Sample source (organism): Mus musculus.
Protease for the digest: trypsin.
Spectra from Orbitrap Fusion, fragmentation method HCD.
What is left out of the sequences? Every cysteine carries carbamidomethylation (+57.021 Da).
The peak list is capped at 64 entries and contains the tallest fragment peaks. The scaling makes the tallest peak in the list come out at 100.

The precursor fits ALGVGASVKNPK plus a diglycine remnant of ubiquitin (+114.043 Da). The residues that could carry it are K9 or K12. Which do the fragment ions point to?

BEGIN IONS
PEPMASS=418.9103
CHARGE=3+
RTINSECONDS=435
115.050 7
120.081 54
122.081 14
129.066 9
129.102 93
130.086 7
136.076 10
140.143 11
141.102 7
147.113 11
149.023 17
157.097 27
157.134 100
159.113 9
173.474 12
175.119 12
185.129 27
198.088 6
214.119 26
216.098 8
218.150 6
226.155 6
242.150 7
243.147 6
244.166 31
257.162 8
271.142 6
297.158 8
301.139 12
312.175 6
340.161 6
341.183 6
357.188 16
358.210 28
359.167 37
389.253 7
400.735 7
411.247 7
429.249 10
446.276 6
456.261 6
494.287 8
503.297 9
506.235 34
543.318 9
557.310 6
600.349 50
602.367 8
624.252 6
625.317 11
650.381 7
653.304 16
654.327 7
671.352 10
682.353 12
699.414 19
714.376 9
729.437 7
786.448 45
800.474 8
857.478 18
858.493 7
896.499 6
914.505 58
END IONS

Placement on K9 fits y1 at 147.113 and y2 at 244.166; placement on K12 does not. The position is K9, as in ALGVGASVK(gg)NPK.

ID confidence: near certain
Explained peaks: y1-H2O at 129.102, y1-NH3 at 130.086, y1 at 147.113, a2 at 157.134, b2 at 185.129, GAS-H2O internal at 198.088, GVG internal at 214.119, GAS internal at 216.098, y2-H2O at 226.155, b3 at 242.150, y2 at 244.166, y3-NH3 at 341.183, y3 at 358.210, y7++ at 429.249, y4 at 600.349, y5 at 699.414, y6 at 786.448, y7 at 857.478, y8-H2O at 896.499, y8 at 914.505